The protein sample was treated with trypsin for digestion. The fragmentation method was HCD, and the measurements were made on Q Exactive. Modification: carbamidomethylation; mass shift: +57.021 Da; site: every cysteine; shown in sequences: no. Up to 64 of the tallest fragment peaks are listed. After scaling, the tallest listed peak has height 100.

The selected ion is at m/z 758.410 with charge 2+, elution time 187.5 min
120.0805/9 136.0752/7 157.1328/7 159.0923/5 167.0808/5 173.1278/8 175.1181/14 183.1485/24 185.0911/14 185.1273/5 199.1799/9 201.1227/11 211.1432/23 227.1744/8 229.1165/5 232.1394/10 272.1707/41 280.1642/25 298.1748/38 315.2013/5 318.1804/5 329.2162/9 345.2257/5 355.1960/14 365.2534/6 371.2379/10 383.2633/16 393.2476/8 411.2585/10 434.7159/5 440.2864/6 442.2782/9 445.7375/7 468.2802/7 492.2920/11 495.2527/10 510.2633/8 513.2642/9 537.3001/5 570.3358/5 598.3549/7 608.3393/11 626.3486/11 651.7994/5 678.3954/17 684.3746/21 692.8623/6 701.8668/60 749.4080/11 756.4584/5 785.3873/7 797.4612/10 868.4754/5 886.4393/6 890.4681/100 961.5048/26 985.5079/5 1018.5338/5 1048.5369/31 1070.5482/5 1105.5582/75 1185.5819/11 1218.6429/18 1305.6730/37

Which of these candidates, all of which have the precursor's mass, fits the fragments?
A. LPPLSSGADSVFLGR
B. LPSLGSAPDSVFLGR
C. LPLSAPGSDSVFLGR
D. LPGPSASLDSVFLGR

(B)
Matching the b and y ions to the spectrum gives 8 for A, 18 for B, 10 for C and 8 for D.

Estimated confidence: secure, 99%
Explained peaks: 120.0805 = immonium F, 167.0808 = internal PS-H2O, 173.1278 = internal SL-CO, 175.1181 = y1, 183.1485 = a2, 185.0911 = internal PS, 201.1227 = internal SL, 211.1432 = b2, 232.1394 = y2, 280.1642 = b3-H2O, 298.1748 = b3, 318.1804 = internal FLG, 345.2257 = y3, 355.1960 = internal PSLG, 383.2633 = a4, 393.2476 = b4-H2O, 411.2585 = b4, 440.2864 = a5, 445.7375 = y8++, 468.2802 = b5, 492.2920 = y4, 513.2642 = internal PSLGSA, 537.3001 = b6-H2O, 598.3549 = a7, 608.3393 = b7-H2O, 626.3486 = b7, 678.3954 = y6, 692.8623 = y14-H2O++, 701.8668 = y14++, 749.4080 = precursor-H2O++, 890.4681 = y8, 961.5048 = y9, 1048.5369 = y10, 1105.5582 = y11, 1218.6429 = y12, 1305.6730 = y13